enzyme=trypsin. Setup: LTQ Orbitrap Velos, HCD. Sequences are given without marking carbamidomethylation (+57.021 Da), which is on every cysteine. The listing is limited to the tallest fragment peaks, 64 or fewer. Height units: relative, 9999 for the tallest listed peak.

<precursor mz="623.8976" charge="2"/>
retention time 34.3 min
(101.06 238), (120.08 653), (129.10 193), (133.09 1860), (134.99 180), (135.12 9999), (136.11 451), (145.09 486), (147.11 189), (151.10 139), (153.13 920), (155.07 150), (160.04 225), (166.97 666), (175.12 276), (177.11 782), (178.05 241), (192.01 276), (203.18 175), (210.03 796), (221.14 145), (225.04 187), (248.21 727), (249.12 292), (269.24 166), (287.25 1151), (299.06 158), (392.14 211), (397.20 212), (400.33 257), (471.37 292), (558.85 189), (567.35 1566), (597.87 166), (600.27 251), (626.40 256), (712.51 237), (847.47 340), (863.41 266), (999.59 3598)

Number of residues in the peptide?
Number of residues: 11.

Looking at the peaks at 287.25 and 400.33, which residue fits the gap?
The step is 113.08; leucine or isoleucine (L/I) has residue mass 113.08 and matches it.

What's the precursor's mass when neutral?
It comes to 1245.781 Da, via (m/z − 1.00728) × 2.

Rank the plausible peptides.
1. LK[Label:13C(6)]GDDLQAIK[Label:13C(6)]K[Label:13C(6)]	0.99

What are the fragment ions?
153.13 = y1, 287.25 = y2, 400.33 = y3, 471.37 = y4, 712.51 = y6, 999.59 = y9, 567.35 = y10(2+), 248.21 = b2, 847.47 = b8, 135.12 = y1-H2O, 136.11 = y1-NH3, 269.24 = y2-H2O, 558.85 = y10-NH3(2+)